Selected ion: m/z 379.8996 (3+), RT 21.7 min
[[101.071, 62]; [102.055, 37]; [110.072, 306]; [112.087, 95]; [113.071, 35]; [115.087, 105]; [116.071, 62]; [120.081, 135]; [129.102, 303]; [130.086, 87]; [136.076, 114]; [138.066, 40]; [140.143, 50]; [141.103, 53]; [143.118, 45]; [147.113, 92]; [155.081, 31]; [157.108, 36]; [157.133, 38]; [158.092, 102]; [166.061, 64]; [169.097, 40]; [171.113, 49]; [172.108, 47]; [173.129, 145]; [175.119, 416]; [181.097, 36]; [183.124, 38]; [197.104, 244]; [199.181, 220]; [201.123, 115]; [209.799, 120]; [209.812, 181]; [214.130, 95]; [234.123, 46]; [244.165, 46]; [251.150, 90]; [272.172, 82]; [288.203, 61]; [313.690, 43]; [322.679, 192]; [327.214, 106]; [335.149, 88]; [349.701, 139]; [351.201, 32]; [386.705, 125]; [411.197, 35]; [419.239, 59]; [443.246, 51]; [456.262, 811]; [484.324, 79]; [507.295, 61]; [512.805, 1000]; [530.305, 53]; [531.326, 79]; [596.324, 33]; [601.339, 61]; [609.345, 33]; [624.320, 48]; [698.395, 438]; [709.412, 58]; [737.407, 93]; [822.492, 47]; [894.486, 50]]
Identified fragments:
175.119: y1 +R
288.203: y2 +I
530.305: y4 +NQ
601.339: y5 +A
698.395: y6 +P
349.701: y6++
456.262: y8++ +GR
512.805: y9++ +L
157.108: y1-H2O
158.092: y1-NH3
419.239: y7-NH3++
894.486: y8-NH3
199.181: a2
141.103: internal PA-CO
143.118: internal LG-CO
169.097: internal PA
171.113: internal LG
214.130: internal GR
327.214: internal LGR
411.197: internal PANQ
101.071: imm(Q)
112.087: imm(R-NH3)
Best match: ILGRPANQIR (0.99)
Calculated monoisotopic mass: 1136.6778 Da; Precursor error: -0.7 ppm; Intensity explained: 52%; Bond coverage: 7 of 9; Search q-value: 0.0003; Neutral mass: 1136.677 Da; Residues the ladder does not order: G3-R4, N7-Q8

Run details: The specimen is from Macrostomum lignano. Conditions of this sample: strain: DV1. Protease for the digest: trypsin. Instrument: Q Exactive (fragmentation by HCD).